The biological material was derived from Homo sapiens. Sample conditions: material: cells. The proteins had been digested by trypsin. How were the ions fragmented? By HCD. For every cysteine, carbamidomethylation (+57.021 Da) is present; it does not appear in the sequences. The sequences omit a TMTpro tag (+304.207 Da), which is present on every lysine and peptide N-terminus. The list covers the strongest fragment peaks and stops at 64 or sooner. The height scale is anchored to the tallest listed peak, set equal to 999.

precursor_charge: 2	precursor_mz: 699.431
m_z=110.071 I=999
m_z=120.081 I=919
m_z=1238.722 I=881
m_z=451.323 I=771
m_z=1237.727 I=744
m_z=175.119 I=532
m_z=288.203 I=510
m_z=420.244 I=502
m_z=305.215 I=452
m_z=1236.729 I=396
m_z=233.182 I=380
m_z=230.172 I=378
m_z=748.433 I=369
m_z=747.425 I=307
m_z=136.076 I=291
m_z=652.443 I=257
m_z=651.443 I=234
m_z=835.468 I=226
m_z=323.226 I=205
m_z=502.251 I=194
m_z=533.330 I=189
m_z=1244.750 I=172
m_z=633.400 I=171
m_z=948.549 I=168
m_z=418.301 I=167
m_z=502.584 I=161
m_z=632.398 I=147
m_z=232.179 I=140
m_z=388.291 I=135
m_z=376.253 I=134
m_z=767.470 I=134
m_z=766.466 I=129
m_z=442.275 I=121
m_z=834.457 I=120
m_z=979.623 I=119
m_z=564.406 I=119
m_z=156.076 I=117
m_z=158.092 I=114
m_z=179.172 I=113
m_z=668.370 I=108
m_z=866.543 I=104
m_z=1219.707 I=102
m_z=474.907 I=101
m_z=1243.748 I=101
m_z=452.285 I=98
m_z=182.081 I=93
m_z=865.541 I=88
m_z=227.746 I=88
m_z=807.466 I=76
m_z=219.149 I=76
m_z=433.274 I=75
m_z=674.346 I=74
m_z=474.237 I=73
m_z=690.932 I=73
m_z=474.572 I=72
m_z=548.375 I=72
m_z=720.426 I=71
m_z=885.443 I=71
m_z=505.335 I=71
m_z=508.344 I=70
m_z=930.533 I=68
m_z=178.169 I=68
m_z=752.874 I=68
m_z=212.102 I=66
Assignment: DIVDSIK (prob. 0.70) / DLVDSLK (prob. 0.30)
The sequence fits with Ile and with Leu.
Fragment assignments for the leading candidate: 451.323 [y1 +K], 564.406 [y2 +I], 651.443 [y3 +S], 766.466 [y4 +D], 865.541 [y5 +V], 433.274 [y5++], 420.244 [b1 +D], 533.330 [b2 +I], 632.398 [b3 +V], 747.425 [b4 +D], 834.457 [b5 +S], 505.335 [a2], 305.215 [tag ion]